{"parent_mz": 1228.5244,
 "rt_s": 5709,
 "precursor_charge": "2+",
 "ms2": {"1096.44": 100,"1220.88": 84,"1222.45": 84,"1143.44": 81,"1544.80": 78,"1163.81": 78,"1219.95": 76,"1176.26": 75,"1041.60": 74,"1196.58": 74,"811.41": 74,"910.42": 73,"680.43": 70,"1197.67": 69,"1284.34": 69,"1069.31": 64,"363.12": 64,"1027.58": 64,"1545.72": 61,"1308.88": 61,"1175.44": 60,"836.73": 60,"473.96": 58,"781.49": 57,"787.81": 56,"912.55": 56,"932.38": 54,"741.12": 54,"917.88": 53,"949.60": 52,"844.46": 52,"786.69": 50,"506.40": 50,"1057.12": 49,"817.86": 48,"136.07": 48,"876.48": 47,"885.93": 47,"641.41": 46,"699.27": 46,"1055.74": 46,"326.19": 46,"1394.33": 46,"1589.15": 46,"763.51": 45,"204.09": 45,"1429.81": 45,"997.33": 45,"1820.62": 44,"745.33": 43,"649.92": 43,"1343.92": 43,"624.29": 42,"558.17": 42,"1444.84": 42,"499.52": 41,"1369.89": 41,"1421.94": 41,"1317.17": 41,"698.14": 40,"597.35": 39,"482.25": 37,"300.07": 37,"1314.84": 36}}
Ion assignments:
* 680.43 = y6
* 811.41 = y7
* 910.42 = y8
* 1041.60 = y9
* 1429.81 = y13
* 1544.80 = y14
* 363.12 = b3
* 597.35 = b5
* 912.55 = b8
* 1027.58 = b9
* 781.49 = b7-H2O
* 482.25 = a4
* 1219.95 = p-H2O++
* 1545.72 = y14 isotope
Proposed peptides:
  C(cam)SDFSTTIDSSLTMVMGDDM(ox)VK	fairly confident
Chemical formula: C99H162N24O40S4 | Calculated monoisotopic mass: 2455.0263 Da | Precursor error: +3.2 ppm | Matched intensity: 25% | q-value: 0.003

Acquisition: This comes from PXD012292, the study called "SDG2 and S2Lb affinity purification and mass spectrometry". Derived from Arabidopsis thaliana. Conditions of this sample: material: seedlings; time: 10 days old. Peptides were produced with trypsin as the protease. For these measurements the instrument was Orbitrap Fusion. Low-resolution MS/MS; allow 0.5 m/z on fragment masses.